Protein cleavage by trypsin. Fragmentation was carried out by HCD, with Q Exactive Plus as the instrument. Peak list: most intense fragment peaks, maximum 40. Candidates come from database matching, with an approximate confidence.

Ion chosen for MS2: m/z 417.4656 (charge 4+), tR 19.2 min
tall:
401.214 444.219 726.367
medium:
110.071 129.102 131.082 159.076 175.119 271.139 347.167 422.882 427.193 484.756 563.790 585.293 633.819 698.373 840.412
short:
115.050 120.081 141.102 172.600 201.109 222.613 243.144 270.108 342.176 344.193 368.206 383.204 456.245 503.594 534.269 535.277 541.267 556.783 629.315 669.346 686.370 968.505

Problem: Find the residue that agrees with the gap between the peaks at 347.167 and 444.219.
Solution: A gap of 97.052 fits proline (P), residue mass 97.053.

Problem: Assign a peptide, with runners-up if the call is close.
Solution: SAK(gg)PGGRPFGGPPGDR
Reliability: 0.99
Close rivals: none

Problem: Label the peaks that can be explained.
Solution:
* 115.050 = GG internal
* 120.081 = immonium F
* 131.082 = a(2)+
* 159.076 = b(2)+
* 175.119 = y(1)+
* 201.109 = b(3)++
* 222.613 = y(4)++
* 270.108 = PGD internal
* 271.139 = y(5)++
* 347.167 = y(3)+
* 368.206 = PGGR internal
* 383.204 = b(3)-H2O+
* 401.214 = b(3)+
* 422.882 = y(13)+++
* 427.193 = y(4)-NH3+
* 444.219 = y(4)+
* 503.594 = y(14)+++
* 535.277 = b(10)++
* 541.267 = y(5)+
* 556.783 = y(11)++
* 563.790 = b(11)++
* 585.293 = y(12)++
* 633.819 = y(13)++